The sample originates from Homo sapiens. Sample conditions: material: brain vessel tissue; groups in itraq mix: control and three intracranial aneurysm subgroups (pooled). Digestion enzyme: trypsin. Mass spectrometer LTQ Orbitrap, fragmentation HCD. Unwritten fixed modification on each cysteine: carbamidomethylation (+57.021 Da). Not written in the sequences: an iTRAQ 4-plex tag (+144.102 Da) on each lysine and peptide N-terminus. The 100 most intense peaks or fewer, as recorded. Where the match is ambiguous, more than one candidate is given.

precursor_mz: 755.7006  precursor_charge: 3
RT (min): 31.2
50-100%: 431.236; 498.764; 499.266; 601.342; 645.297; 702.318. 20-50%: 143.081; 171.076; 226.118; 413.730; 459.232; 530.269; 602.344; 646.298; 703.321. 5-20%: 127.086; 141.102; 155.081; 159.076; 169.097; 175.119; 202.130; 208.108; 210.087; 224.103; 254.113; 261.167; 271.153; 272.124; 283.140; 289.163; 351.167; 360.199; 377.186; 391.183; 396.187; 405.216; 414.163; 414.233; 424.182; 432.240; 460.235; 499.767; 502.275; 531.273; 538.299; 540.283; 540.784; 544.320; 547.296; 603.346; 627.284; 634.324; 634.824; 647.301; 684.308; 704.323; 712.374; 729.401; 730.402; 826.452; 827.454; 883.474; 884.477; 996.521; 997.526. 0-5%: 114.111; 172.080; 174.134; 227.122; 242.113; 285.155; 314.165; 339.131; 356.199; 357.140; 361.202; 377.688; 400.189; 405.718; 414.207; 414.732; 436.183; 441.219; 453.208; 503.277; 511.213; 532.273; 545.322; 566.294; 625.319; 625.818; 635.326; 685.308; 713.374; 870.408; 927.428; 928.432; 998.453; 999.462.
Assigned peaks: 114.111 -> tag reporter; 127.086 -> internal GP-CO; 141.102 -> internal PA-CO; 143.081 -> internal P[Oxidation]G-CO; 155.081 -> internal GP; 159.076 -> internal GT; 169.097 -> internal PA; 171.076 -> internal P[Oxidation]G; 172.080 -> internal P[Oxidation]G 13C; 174.134 -> a1; 175.119 -> y1; 202.130 -> b1; 226.118 -> internal PQ; 227.122 -> internal PQ 13C; 242.113 -> internal P[Oxidation]GA; 254.113 -> internal P[Oxidation]GT-H2O; 261.167 -> a2; 271.153 -> b2-H2O; 272.124 -> internal P[Oxidation]GT; 283.140 -> internal GPQ; 289.163 -> b2; 357.140 -> internal P[Oxidation]GAD; 360.199 -> y3; 361.202 -> y3 13C; 396.187 -> internal P[Oxidation]GPQ; 405.216 -> y8-NH3++; 405.718 -> y8-NH3++ 13C; 413.730 -> y8++; 414.163 -> internal P[Oxidation]GADG; 414.207 -> y4-NH3; 414.233 -> y8++ 13C; 414.732 -> y8++ 13C2; 431.236 -> y4; 432.240 -> y4 13C; 441.219 -> b4-H2O; 453.208 -> internal P[Oxidation]GPQG; 459.232 -> b4; 460.235 -> b4 13C; 498.764 -> y10++; 499.266 -> y10++ 13C; 499.767 -> y10++ 13C2; 502.275 -> a5; 503.277 -> a5 13C; 511.213 -> internal P[Oxidation]GADGP; 530.269 -> b5; 531.273 -> b5 13C; 532.273 -> b5 13C2; 540.283 -> y11-H2O++; 540.784 -> y11-H2O++ 13C; 544.320 -> y5; 545.322 -> y5 13C; 566.294 -> internal P[Oxidation]GPQGI; 601.342 -> y6; 602.344 -> y6 13C; 603.346 -> y6 13C2; 625.319 -> y13-H2O++; 625.818 -> y13-H2O++ 13C; 627.284 -> b6-H2O; 634.324 -> y13++; 634.824 -> y13++ 13C; 635.326 -> y13++ 13C2; 645.297 -> b6; 646.298 -> b6 13C; 647.301 -> b6 13C2; 684.308 -> b7-H2O; 685.308 -> b7-H2O 13C; 702.318 -> b7; 703.321 -> b7 13C; 704.323 -> b7 13C2; 712.374 -> y7-NH3; 713.374 -> y7-NH3 13C; 729.401 -> y7; 730.402 -> y7 13C; 826.452 -> y8; 827.454 -> y8 13C; 870.408 -> b9; 883.474 -> y9; 884.477 -> y9 13C; 927.428 -> b10; 928.432 -> b10 13C; 996.521 -> y10; 997.526 -> y10 13C
Top candidate: GSP[Oxidation]GADGPAGAP[Oxidation]GTP[Oxidation]GPQGIAGQR
Probability correct: 75%
Observed mass: 2264.080 Da